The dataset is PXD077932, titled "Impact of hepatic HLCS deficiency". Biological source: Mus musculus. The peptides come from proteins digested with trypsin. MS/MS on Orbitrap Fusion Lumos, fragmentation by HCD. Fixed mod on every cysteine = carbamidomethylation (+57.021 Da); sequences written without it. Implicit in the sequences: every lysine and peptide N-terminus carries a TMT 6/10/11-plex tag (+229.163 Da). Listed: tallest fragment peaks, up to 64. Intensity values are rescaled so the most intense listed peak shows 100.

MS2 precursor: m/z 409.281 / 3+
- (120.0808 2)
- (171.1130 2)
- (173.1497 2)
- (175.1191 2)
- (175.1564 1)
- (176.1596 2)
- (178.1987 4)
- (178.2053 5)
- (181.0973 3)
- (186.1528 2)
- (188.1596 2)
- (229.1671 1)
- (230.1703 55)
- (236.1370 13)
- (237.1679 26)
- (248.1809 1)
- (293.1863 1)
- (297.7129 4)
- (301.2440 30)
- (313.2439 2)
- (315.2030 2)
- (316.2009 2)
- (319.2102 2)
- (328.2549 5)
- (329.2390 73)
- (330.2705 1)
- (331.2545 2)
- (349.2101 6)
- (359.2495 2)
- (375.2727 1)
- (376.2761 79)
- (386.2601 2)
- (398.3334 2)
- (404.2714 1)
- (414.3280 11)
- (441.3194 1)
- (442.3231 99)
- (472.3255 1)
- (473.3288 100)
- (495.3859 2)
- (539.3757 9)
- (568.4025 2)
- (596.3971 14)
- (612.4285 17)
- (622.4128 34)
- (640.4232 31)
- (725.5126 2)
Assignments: {"y2": 473.3288, "b2": 442.3231, "y1": 376.2761, "b1": 329.2390, "intact tag": 230.1703, "b4-18": 622.4128, "b4": 640.4232, "a1": 301.2440, "y2^2": 237.1679, "a4": 612.4285, "a2": 414.3280, "b3": 539.3757, "y3-18": 568.4025, "y1-17": 359.2495}
Proposed peptide: VLPTIPK, probability 99%
Modified residues: only the fixed ones
Molecular formula: C53[13C]8H106N10[15N]2O13
Calculated mass: 1224.8211 Da
Cleavages seen: 6 of 6
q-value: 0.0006
Species: Mus musculus
Precursor neutral mass: 1224.821 Da